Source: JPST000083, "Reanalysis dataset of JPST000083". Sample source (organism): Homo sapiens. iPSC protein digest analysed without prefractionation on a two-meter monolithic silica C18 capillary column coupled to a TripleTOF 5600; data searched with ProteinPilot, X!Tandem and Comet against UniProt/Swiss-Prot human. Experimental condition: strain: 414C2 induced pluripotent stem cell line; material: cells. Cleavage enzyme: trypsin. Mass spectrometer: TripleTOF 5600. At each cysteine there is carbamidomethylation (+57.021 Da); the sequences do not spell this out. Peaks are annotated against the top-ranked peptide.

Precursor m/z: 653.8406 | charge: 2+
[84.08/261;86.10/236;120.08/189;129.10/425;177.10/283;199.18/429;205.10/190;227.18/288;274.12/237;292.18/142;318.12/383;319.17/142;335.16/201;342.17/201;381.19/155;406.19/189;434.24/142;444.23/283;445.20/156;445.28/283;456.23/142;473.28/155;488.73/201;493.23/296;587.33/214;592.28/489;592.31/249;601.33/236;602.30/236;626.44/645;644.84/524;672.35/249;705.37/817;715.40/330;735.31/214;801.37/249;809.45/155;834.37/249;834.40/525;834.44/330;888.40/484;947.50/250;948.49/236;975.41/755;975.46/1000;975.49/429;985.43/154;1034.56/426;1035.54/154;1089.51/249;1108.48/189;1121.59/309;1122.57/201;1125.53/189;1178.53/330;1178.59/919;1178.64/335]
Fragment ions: 335.16 is y2 | 406.19 is y3 | 493.23 is y4 | 592.28 is y5 | 705.37 is y6 | 834.40 is y7 | 947.50 is y8 | 1178.59 is y11 | 473.28 is b5 | 715.40 is b7 | 318.12 is y2-NH3 | 342.17 is b4-H2O | 644.84 is precursor-H2O^2 | 86.10 is immonium L/I
Peptide: KGSSLEIVSACR
How sure: 99%
Precursor error: -3.4 ppm | Backbone bonds with an ion: 8 of 11 | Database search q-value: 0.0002 | Source protein: LINE-1 type transposase domain-containing protein 1 (L1TD1, Q5T7N2)